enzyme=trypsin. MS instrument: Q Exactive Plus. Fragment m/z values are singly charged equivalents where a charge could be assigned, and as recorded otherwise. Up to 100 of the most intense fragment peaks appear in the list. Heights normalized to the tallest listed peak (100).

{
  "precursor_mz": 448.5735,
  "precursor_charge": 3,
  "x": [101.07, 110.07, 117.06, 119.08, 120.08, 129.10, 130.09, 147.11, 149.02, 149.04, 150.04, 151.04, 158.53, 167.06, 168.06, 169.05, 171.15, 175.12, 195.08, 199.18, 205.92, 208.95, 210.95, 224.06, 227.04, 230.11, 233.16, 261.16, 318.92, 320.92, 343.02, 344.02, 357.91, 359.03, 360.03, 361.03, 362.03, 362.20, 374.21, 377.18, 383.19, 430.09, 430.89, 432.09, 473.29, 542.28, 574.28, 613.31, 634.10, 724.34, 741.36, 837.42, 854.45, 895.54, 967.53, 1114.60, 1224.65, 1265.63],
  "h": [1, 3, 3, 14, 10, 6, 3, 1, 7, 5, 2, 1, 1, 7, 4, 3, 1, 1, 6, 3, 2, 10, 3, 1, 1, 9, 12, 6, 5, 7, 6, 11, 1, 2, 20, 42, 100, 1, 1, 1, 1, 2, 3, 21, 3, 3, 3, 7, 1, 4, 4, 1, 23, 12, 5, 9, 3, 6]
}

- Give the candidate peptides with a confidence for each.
  TQFIIQNHSQK [almost certain]

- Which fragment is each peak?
  101.07 imm(Q), 110.07 imm(H), 120.08 imm(F), 129.10 y1-H2O, 130.09 y1-NH3, 147.11 y1, 230.11 b2, 362.20 y3, 377.18 b3, 613.31 y5, 724.34 y6-NH3, 741.36 y6, 837.42 y7-NH3, 854.45 y7, 967.53 y8, 1114.60 y9, 1224.65 y10-H2O

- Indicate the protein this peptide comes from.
  Iron uptake system component EfeO (efeO, Q8XAS6), residues 53 to 63.

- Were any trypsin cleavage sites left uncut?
  No missed cleavages.